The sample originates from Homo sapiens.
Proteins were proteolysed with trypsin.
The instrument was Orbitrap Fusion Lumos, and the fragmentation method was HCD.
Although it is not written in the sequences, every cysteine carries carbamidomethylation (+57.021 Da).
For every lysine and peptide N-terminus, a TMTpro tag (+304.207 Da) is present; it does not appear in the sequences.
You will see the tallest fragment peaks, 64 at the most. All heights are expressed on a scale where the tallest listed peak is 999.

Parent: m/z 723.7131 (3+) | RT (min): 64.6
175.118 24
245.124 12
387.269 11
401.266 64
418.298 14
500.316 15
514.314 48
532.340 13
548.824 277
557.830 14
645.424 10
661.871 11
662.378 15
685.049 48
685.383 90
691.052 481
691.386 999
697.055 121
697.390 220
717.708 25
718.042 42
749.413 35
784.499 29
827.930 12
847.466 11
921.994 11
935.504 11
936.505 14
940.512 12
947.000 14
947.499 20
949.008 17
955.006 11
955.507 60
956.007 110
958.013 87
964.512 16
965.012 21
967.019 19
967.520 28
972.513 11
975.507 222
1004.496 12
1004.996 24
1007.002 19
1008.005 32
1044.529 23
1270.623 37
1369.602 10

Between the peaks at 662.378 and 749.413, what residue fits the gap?
The two peaks differ by 87.035; this matches serine (S), residue mass 87.032.

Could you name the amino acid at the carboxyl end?
Arginine, written R.

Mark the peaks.
y1 at 175.118, y2-NH3 at 245.124, b5^2 at 401.266, b1 at 418.298, b7^2 at 514.314, b3 at 532.340, b8-H3PO4^2 at 548.824, b4 at 645.424, b10-H3PO4^2 at 661.871, y6 at 662.378, p-H3PO4^3 at 691.052, p-H3PO4^3 M+1 at 691.386, p-H2O^3 at 717.708, p-NH3^3 at 718.042, y7 at 749.413, b5-NH3 at 784.499, y9 at 975.507, y10-H3PO4 at 1044.529, y12-H3PO4 at 1270.623

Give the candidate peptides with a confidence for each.
LGGLRPES[+79.9663]PESLTSVSR [0.99]

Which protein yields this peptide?
Coiled-coil domain-containing protein 86 (CCDC86, Q9H6F5), residues 11 to 27.

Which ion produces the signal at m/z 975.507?
That peak, m/z 975.507, is y9: the last 9 residues (PESLTSVSR), charge 1+.